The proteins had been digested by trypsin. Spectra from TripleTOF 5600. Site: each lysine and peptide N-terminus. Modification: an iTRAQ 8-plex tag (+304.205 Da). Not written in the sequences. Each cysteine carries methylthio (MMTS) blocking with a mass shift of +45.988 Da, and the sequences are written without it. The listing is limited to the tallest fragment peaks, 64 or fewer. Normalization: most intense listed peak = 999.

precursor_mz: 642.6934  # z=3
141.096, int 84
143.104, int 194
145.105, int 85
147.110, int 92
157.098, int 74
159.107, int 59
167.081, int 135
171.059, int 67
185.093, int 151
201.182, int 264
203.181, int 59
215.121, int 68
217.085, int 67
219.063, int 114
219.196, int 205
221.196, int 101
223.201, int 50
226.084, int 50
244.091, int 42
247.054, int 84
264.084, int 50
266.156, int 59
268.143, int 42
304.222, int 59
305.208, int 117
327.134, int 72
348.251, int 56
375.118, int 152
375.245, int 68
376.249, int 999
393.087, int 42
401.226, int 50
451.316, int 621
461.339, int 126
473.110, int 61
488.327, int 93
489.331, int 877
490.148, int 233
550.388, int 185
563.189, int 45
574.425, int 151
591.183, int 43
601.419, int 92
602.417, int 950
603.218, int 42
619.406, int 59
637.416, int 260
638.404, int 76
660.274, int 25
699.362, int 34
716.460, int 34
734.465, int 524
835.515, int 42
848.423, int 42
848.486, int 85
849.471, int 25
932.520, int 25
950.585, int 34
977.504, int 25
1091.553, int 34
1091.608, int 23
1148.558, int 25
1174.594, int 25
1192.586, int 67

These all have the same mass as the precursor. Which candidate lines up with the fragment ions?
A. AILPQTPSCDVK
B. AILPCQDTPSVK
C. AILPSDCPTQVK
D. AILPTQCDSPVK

B fits best. Looking at matched b and y ions, we get 5 for A, 10 for B, 5 for C and 7 for D.

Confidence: 99%
Identified fragments:
mz,ion
376.249,b1
602.417,b3
489.331,b2
451.316,y1
734.465,y4
637.416,y3
550.388,y2
185.093,int. PS
574.425,a3
167.081,int. PS-H2O
461.339,a2
247.054,int. PC
157.098,int. PS-CO
1192.586,b8
619.406,y3-H2O
348.251,a1
591.183,int. PCQDT
244.091,int. QD
393.087,int. CQD
835.515,y5
716.460,y4-H2O
1091.553,b7
932.520,y6-H2O
1174.594,b8-H2O